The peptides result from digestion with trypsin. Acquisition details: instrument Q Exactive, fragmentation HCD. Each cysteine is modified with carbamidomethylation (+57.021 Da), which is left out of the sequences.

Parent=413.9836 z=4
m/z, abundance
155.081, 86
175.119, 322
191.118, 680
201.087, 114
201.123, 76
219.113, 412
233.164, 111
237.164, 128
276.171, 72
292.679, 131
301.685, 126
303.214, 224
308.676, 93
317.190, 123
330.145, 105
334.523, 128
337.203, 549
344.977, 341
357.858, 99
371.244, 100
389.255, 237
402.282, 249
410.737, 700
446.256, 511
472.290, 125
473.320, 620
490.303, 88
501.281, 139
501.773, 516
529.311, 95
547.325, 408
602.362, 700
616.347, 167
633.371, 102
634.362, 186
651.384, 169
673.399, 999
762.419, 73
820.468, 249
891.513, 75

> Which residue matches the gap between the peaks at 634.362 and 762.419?
The gap comes to 128.057. The residue that fits is glutamine (Q), residue mass 128.059.

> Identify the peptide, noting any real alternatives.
{"KFITGSQAFAEAVKR": 0.99}

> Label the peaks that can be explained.
y1+ 175.12
y2+ 303.21
y3+ 402.28
y4+ 473.32
y4++ 237.16
y5+ 602.36
y5++ 301.69
y6+ 673.40
y6++ 337.20
y7+ 820.47
y7++ 410.74
y8+ 891.51
y8++ 446.26
b2+ 276.17
b3+ 389.26
b4+ 490.30
b5+ 547.33
b6+ 634.36
b7+ 762.42
y5-H2O++ 292.68
y9-H2O++ 501.28
y9-NH3++ 501.77
b3-H2O+ 371.24
b4-H2O+ 472.29
b5-H2O+ 529.31
b6-H2O+ 616.35
b6-H2O++ 308.68
AF-CO internal 191.12
AE internal 201.09
AF internal 219.11

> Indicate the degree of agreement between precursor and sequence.
The calculated m/z equals 413.9834; accordingly, the error equals +0.4 ppm.